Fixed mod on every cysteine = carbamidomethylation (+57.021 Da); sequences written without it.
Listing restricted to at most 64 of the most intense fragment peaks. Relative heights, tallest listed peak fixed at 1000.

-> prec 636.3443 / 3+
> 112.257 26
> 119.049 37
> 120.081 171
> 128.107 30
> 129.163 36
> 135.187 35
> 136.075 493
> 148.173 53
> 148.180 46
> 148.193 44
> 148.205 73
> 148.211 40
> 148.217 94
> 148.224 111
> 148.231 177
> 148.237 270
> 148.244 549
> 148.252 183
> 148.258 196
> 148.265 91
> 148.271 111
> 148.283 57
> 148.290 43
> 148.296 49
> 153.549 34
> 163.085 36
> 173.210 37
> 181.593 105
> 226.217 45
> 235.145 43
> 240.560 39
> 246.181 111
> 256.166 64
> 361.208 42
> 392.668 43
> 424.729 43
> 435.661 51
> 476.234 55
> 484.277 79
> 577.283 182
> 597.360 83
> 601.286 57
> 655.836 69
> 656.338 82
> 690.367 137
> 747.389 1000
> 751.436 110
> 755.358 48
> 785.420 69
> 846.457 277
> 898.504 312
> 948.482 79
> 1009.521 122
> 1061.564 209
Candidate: VGVLDIPGFYVGLTDDVK, 0.99
Theoretical neutral mass: 1906.0088 Da | Backbone bonds with an ion: 12 of 17 | Neutral mass: 1906.011 Da | Order not fixed by the main ion series: V1-V3, L4-D5, P7-G8, V17-K18
Ions assigned:
120.08	immonium F
136.08	immonium Y
246.18	y2
256.17	b3
361.21	y3
476.23	y4
484.28	b5
577.28	y5
597.36	b6
655.84	y12^2
656.34	y12^2 iso1
690.37	y6
747.39	y7
751.44	b8
846.46	y8
898.50	b9
1009.52	y9
1061.56	b10

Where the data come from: Enzyme used for proteolysis: trypsin. Spectrometer: Orbitrap Eclipse.